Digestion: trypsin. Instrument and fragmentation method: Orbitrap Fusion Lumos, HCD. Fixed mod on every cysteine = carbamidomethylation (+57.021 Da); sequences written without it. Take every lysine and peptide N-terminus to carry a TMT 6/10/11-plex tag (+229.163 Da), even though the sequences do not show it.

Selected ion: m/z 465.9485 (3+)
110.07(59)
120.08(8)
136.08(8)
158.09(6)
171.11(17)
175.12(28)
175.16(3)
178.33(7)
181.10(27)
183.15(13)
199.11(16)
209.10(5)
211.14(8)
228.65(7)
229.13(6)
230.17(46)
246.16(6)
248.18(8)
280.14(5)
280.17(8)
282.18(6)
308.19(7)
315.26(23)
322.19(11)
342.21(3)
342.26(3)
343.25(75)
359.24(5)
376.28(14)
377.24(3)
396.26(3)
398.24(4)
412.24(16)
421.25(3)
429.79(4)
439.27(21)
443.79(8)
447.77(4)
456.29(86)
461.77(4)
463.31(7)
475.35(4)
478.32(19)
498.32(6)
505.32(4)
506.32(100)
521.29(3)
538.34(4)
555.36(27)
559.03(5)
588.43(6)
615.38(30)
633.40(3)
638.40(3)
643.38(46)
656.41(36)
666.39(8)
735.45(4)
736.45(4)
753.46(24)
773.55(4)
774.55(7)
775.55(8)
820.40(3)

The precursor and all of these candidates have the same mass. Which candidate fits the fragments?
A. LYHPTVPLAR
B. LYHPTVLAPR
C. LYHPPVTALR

A - LYHPTVPLAR. b and y ions matched: 14 for A, 12 for B and 9 for C.

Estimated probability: 99%
What each peak is:
ion	m/z
y1	175.12
y2	246.16
y3	359.24
y4	456.29
y4++	228.65
y5	555.36
y6	656.41
y7	753.46
y7++	377.24
b1	343.25
b2	506.32
b3	643.38
b3++	322.19
b5++	421.25
y1-NH3	158.09
y2-NH3	229.13
y3-NH3	342.21
y4-NH3	439.27
y5-NH3	538.34
y6-H2O	638.40
y7-H2O	735.45
b5-H2O++	412.24
b6-H2O++	461.77
a1	315.26
a2	478.32
a3	615.38
int PT-CO	171.11
int PT-H2O	181.10
int PL-CO	183.15
int PT	199.11
int PL	211.14
int PLA	282.18
Imm-H	110.07
Imm-Y	136.08
intact tag	230.17